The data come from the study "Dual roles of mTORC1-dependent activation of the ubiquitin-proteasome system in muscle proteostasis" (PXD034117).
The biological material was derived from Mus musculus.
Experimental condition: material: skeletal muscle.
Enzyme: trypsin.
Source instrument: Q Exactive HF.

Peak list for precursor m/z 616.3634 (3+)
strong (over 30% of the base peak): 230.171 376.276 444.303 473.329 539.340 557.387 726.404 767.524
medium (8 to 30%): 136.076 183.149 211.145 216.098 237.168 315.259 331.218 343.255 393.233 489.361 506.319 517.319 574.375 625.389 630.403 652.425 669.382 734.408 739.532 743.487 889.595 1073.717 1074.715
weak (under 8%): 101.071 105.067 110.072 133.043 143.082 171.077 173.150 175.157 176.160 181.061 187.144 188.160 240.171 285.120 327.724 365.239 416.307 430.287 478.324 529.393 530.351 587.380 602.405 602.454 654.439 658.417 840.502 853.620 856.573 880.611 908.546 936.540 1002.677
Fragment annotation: 376.276: y1, 539.340: y2, 652.425: y3, 840.502: y5, 393.233: b1, 506.319: b2, 669.382: b3, 726.404: b4, 936.540: b6, 365.239: a1, 478.324: a2, 908.546: a6, 136.076: immonium Y, 230.171: tag ion
ID: [TMT6plex]-YIYGPIASTIYK[TMT6plex] (99%)
Mods: a TMT 6/10/11-plex tag on the N-terminus and a TMT 6/10/11-plex tag on K12
Monoisotopic mass: 1846.0646 Da
Precursor mass error: +2.0 ppm
Matched intensity: 41%
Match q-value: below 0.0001
Protein: Mast cell carboxypeptidase A (Cpa3, P15089)
Precursor neutral mass: 1846.068 Da
Order taken from the database: P5-I6, S8-T9